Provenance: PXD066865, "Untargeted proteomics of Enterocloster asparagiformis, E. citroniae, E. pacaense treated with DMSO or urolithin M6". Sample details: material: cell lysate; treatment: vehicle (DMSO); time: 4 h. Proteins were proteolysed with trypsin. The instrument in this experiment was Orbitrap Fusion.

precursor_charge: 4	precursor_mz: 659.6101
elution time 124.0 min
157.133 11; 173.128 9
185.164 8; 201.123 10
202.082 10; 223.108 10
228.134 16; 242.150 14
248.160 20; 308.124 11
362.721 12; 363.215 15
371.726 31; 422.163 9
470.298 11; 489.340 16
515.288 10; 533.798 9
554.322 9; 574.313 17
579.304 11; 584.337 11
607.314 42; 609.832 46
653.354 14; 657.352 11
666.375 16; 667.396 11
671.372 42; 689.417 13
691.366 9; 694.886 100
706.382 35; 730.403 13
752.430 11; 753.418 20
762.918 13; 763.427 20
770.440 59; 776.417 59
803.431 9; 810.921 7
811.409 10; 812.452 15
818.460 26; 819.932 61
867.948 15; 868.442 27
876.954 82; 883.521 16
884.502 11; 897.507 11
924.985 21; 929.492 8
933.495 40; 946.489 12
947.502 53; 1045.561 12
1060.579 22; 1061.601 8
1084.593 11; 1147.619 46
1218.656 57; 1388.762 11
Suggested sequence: IDKINSVLNSYGIASIEEAEKITK, 99%
Chemical formula: C116H195N29O40
Calculated monoisotopic mass: 2634.4116 Da
Error: -0.1 ppm
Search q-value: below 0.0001
Neutral mass: 2634.411 Da
Stretches of unproven order: I1-I4, A19-E20, K21-I22, T23-K24
Fragment ions:
- 694.886: y13 2+
- 876.954: y16 2+
- 819.932: y15 2+
- 770.440: b7
- 776.417: y14 2+
- 1218.656: y11
- 947.502: y8
- 609.832: y11 2+
- 1147.619: y10
- 671.372: b6
- 933.495: y17 2+
- 868.442: y16-NH3 2+
- 818.460: y7
- 1060.579: y9
- 924.985: y17-NH3 2+
- 753.418: b7-NH3
- 248.160: y2
- 574.313: y10 2+
- 489.340: y4
- 883.521: b8
- 666.375: y12 2+
- 228.134: int IN
- 867.948: y16-H2O 2+
- 242.150: int GIA
- 689.417: y6
- 1388.762: y13
- 752.430: b7-H2O
- 584.337: b5
- 470.298: b4
- 308.124: int SYG
- 1084.593: b10
- 201.123: a2
- 202.082: int NS
- 422.163: int NSYG
- 533.798: b10-H2O 2+
- 929.492: y8-H2O
- 810.921: y15-H2O 2+